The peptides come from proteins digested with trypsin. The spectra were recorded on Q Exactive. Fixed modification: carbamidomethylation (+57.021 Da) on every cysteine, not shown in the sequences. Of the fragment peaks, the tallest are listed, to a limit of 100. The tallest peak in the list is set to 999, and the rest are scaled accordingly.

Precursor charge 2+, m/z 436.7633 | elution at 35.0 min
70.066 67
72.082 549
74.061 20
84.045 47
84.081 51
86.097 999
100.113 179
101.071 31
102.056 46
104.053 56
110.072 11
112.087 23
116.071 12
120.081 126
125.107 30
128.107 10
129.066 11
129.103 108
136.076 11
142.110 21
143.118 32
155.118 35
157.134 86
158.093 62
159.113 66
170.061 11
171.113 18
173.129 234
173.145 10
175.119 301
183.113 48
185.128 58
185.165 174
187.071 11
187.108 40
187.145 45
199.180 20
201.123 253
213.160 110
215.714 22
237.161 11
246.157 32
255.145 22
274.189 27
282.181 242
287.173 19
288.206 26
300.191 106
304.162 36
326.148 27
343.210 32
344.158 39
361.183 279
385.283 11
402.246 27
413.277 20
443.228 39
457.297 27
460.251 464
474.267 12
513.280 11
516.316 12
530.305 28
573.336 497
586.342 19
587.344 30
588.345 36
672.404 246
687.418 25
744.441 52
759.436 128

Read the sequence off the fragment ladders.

Taking the precursor at m/z 436.7633 with its charge of 2+, we get a neutral mass of 871.512 Da.

From a start of water plus a proton (19.018), the y ions read from the C-terminal end:
y1 175.119: +156.101 = R
y2 304.162: +129.043 = E
y3 361.183: +57.021 = G
y4 460.251: +99.068 = V
y5 573.336: +113.085 = L/I
y6 672.404: +99.068 = V
y7 759.436: +87.032 = S
Interval from the last y ion to the full peptide (MH+): 113.08 = L/I

The b ladder begins at 1.007 (a proton) and is read from the N-terminus:
b2 201.123: +200.116 = possibly L/I + S, or T + V (order not shown)
b3 300.191: +99.068 = V
b4 413.277: +113.086 = L/I

The spectrum is assigned to LSVLVGER, calculated mass 871.513 Da. Note that the steps do not separate L from I.

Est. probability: 99%
Peak identities:
86.097  imm L/I
72.082  imm V
573.336  y5
460.251  y4
175.119  y1
361.183  y3
201.123  b2
672.404  y6
282.181  b3-18
173.129  a2
185.165  int VL-28
759.436  y7
213.160  int VL
300.191  b3
159.113  int SV-28
158.093  y1-17
183.113  b2-18
84.045  imm E-18
102.056  imm E
187.108  int SV
344.158  y3-17
443.228  y4-17
304.162  y2
112.087  imm R-17
413.277  b4
287.173  y5^2+
385.283  a4
187.071  int GE